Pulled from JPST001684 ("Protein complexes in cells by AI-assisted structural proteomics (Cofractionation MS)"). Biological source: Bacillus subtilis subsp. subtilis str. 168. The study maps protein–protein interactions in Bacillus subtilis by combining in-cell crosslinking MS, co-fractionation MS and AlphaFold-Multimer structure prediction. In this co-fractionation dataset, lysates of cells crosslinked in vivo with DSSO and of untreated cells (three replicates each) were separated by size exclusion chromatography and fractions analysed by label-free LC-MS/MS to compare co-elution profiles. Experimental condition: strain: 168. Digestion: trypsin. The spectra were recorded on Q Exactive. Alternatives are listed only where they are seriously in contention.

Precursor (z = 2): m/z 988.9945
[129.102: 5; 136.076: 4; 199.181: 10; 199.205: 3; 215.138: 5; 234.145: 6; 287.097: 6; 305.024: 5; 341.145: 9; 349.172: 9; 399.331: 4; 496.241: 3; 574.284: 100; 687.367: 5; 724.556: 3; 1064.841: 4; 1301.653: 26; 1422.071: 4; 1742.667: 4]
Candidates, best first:
1. LLDGNYPDTTSLIPQDSK (confidence 0.90)
Modified residues: none
Theoretical neutral mass: 1975.9739 Da
Intensity explained: 85%
Cleavages seen: 5 of 17
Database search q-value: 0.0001
Source protein: Beta sliding clamp (dnaN, P05649)
Residues whose order the peaks leave open: L1-Y6, P7-L12, P14-Q15, S17-K18
Matched peaks: 129.102 (y1-H2O), 136.076 (imm(Y)), 199.181 (a2), 234.145 (y2), 287.097 (internal-DGN), 341.145 (internal-PQD), 349.172 (y3), 496.241 (b5-NH3), 574.284 (y5), 687.367 (y6), 1301.653 (y12)